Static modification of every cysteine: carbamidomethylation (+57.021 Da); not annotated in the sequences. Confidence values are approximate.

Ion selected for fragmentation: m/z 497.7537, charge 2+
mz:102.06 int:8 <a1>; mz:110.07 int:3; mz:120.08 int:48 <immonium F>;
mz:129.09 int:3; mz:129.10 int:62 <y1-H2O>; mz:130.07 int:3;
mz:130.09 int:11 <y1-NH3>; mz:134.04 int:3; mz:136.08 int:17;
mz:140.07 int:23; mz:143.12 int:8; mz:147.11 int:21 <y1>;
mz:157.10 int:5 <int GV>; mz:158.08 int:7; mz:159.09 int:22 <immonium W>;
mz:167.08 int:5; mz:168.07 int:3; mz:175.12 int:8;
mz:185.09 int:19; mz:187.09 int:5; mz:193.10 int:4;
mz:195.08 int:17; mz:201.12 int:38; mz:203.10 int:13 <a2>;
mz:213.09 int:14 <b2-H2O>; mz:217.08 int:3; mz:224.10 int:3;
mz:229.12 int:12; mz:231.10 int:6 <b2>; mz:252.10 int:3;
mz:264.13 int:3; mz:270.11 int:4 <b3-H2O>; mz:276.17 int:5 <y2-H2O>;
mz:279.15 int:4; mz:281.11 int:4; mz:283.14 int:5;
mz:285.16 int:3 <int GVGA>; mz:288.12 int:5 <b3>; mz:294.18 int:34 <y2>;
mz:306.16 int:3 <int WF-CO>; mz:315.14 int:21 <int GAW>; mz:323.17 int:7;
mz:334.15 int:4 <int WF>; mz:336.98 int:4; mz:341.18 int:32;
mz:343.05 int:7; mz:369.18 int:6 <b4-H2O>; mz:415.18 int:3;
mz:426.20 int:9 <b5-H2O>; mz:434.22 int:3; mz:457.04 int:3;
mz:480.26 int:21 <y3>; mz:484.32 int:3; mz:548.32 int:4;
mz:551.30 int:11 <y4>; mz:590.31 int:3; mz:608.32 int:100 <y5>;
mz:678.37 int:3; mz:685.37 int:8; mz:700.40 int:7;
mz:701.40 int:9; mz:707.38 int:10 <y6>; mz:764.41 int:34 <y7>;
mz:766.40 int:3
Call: ETGVGAWFK
Confidence: very strong, 99%
Elemental formula: C47H67N11O13; Mass error: +0.9 ppm; Explained intensity: 62%; Backbone bonds with an ion: 7 of 8; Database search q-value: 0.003; Observed mass: 993.493 Da

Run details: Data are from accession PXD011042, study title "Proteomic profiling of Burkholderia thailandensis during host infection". The study covers Homo sapiens and Burkholderia thailandensis. The study applies BONCAT labelling (azidonorleucine incorporated through an engineered methionyl-tRNA synthetase, then biotin click chemistry and streptavidin enrichment) to Burkholderia thailandensis. It profiles the bacterial proteome during infection of A549 human lung epithelial cells and compares it with bacterial monoculture in LB. Input lysates and enriched eluates were analysed, with three biological replicates per condition for the quantitative comparison. Click reaction with biotin-alkyne and streptavidin enrichment; short SDS-PAGE lane cut into 10 bands, in-gel trypsin digestion; nanoLC C18 coupled to Q Exactive, data-dependent top-15, label-free spectral counting. Sample conditions: extract: total lysate (input); fraction: gel band 9. The protease used was trypsin. Instrument used: Q Exactive.